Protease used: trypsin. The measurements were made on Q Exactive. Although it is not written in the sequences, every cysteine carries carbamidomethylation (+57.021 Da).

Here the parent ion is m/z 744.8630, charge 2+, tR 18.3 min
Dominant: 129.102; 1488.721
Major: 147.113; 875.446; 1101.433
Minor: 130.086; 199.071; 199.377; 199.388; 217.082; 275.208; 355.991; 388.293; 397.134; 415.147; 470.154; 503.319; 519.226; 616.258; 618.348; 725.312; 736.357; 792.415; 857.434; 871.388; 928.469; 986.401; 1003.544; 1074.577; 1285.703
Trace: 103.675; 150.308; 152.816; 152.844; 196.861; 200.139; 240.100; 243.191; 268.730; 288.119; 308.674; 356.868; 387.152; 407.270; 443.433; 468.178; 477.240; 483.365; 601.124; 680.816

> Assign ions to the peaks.
147.113 = y1+ +K, 275.208 = y2+ +K, 388.293 = y3+ +L, 503.319 = y4+ +D, 618.348 = y5+ +D, 875.446 = y7+ +EQ, 1003.544 = y8+ +K, 1074.577 = y9+ +A, 199.071 = b2+ +(pyro)-QS, 415.147 = b4+ +SE, 871.388 = b8+, 986.401 = b9+ +D, 1101.433 = b10+ +D, 129.102 = y1-H2O+, 130.086 = y1-NH3+, 857.434 = y7-H2O+, 397.134 = b4-H2O+, 468.178 = b5-H2O+, 725.312 = b7-H2O+, 387.152 = a4+, 736.357 = prec-NH3++, 1488.721 = prec+, 200.139 = int(AK), 217.082 = int(SE), 288.119 = int(SEA)

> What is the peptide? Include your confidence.
(pyro)-QSSEAKEQDDLKK
Certainty: 99%
Next best: none found

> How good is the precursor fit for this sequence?
Taking 744.8625 as the calculated m/z, the error equals +0.7 ppm.

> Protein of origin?
Treponemal membrane protein A (tmpA, P29721, Treponema phagedenis), residues 80 to 92 (shared; other genes: 1).